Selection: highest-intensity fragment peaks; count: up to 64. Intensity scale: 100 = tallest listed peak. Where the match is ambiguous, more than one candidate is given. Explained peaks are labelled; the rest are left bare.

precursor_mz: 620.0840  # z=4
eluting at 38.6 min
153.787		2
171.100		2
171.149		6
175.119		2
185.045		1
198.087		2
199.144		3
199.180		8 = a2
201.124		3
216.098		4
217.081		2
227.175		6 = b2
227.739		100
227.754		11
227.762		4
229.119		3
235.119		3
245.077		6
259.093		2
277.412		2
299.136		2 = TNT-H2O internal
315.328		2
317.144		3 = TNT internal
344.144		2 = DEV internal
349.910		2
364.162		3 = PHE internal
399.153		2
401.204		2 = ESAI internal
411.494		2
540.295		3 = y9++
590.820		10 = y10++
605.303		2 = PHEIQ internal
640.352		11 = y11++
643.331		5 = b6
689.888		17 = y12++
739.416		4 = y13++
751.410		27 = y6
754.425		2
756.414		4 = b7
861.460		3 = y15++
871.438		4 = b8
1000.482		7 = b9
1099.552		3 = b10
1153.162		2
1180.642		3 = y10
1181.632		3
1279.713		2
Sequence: LIEESAIDEVVVTNTIPHEIQK
Confidence in the match: 90%
Alternatives: none in contention
Modifications: none
Molecular formula: C109H181N27O38
Calculated mass: 2476.3061 Da
Explained intensity: 43%
Cleavages seen: 10 of 21
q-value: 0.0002
Neutral mass: 2476.307 Da
Stretches of unproven order: E3-A6, N14-I16, P17-K22

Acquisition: Digestion enzyme: trypsin. Fragmented by HCD.